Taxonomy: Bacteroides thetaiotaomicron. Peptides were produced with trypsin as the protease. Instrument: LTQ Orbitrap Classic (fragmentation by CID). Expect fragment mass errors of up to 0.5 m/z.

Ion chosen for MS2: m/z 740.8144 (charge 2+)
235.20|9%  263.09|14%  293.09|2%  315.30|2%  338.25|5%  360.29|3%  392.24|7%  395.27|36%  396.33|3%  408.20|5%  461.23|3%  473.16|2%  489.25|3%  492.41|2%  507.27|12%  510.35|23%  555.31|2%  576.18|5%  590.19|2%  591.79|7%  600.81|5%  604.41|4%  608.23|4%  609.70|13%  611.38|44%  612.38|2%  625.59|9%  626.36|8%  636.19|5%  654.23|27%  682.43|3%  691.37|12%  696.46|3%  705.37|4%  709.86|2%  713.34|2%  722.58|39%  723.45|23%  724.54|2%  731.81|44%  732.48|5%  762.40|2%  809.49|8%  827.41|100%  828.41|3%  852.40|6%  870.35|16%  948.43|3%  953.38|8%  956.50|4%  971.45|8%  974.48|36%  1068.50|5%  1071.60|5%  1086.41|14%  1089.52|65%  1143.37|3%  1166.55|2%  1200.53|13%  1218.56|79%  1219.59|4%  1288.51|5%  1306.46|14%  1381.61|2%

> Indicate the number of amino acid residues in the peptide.
The peptide has 12 residues.

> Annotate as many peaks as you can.
338.25 [y2]; 395.27 [y3]; 510.35 [y4]; 611.38 [y5]; 827.41 [y7]; 974.48 [y8]; 1089.52 [y9]; 1218.56 [y10]; 609.70 [y10(2+)]; 1381.61 [y11]; 691.37 [y11(2+)]; 263.09 [b2]; 392.24 [b3]; 507.27 [b4]; 654.23 [b5]; 870.35 [b7]; 971.45 [b8]; 1086.41 [b9]; 1143.37 [b10]; 1306.46 [b11]; 809.49 [y7-H2O]; 956.50 [y8-H2O]; 1071.60 [y9-H2O]; 1200.53 [y10-H2O]; 489.25 [b4-H2O]; 852.40 [b7-H2O]; 953.38 [b8-H2O]; 1068.50 [b9-H2O]; 1288.51 [b11-H2O]; 235.20 [a2]; 713.34 [a6]; 731.81 [parent-H2O(2+)]; 396.33 [y3+i]; 612.38 [y5+i]; 828.41 [y7+i]; 1219.59 [y10+i]

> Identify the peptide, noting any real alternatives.
VYEDFSETDGYR
Assignment confidence: 0.99

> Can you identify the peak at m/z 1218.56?
The signal at m/z 1218.56 is annotated y10: the last 10 residues (EDFSETDGYR), charge 1+.

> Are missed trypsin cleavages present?
No missed sites.

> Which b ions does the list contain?
b2, b3, b4, b5, b7, b8, b9, b10 and b11.

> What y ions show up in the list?
y2, y3, y4, y5, y7, y8, y9, y10 and y11.